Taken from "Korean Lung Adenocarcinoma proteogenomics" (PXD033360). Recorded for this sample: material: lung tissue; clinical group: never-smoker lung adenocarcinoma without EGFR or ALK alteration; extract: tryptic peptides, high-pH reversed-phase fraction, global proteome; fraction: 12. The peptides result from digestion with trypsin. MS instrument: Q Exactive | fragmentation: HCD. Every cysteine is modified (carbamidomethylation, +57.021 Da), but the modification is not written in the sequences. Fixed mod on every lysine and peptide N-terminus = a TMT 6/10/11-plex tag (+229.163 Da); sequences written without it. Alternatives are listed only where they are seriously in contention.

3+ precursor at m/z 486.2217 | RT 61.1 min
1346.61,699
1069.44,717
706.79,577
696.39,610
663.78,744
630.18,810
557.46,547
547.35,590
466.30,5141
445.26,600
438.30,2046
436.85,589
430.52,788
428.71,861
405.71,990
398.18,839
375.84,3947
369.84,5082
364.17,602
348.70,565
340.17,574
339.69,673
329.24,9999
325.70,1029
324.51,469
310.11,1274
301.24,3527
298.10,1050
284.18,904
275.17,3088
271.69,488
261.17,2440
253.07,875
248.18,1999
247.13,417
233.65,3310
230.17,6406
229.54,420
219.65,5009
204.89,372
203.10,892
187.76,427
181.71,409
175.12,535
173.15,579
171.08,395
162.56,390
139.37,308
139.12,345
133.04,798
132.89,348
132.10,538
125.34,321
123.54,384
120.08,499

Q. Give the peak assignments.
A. y1 +L 132.10 | y2 +D 247.13 | b1 +V 329.24 | b2 +H 466.30 | b2++ 233.65 | b3++ +T 284.18 | b4 +E 696.39 | b4++ 348.70 | b5++ +C 428.71 | b3-H2O++ 275.17 | b4-H2O++ 339.69 | a1 301.24 | a2 438.30 | int. CH 298.10 | int. HGD 310.11 | Imm-C(cam) 133.04 | whole tag 230.17

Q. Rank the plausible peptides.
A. VHTECCHGDL 99%

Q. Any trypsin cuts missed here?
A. It has none.

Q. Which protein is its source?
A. Albumin (ALB, P02768), residues 265 to 274.